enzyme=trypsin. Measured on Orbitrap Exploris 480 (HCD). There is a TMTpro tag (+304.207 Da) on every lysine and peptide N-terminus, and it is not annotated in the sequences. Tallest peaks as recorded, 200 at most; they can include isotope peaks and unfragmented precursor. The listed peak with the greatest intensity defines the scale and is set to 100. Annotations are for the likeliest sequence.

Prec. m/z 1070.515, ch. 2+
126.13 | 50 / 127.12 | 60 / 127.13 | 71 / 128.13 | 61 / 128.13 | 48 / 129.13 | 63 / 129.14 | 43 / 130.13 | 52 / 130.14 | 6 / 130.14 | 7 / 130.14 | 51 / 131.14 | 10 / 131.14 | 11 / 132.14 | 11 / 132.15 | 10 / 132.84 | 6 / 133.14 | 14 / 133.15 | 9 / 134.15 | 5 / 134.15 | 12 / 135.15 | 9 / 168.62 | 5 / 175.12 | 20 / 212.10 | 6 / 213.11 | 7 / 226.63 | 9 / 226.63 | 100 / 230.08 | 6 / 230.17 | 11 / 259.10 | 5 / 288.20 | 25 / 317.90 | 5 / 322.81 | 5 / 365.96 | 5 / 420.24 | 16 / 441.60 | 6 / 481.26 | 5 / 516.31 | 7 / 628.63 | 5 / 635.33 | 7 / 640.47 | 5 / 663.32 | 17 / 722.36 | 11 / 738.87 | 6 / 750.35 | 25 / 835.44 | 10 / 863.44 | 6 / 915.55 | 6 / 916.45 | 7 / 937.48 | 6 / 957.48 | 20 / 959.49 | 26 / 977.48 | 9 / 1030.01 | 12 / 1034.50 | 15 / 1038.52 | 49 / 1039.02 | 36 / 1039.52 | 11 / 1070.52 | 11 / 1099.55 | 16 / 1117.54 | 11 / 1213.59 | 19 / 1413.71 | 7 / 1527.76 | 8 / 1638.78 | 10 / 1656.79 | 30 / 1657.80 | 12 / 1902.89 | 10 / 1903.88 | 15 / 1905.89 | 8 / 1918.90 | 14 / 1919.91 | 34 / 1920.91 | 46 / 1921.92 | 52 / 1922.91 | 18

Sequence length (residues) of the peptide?
It contains 16 residues.

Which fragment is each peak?
mz,ion
126.13,tag reporter
127.12,tag reporter
127.13,tag reporter
128.13,tag reporter
128.13,tag reporter
129.13,tag reporter
129.14,tag reporter
130.13,tag reporter
130.14,tag reporter
130.14,tag reporter
130.14,tag reporter
131.14,tag reporter
131.14,tag reporter
132.14,tag reporter
132.15,tag reporter
133.14,tag reporter
133.15,tag reporter
134.15,tag reporter
134.15,tag reporter
135.15,tag reporter
175.12,y1
288.20,y2
420.24,b1
516.31,y4
635.33,a3
663.32,b3
722.36,a4
750.35,b4
835.44,a5
863.44,b5
959.49,y8
977.48,b6
1034.50,b7
1038.52,parent-64(2+)
1039.02,parent-64(2+) M+1
1039.52,parent-64(2+) M+2
1070.52,parent(2+)
1099.55,y10-64
1117.54,b8-64
1213.59,y11-64
1413.71,y13-64
1527.76,y14-64
1656.79,y15-64
1657.80,y15-64 M+1

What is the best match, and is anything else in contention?
DENSINGM(+15.99)PNMTVELR - 95%

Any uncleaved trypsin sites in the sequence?
Zero.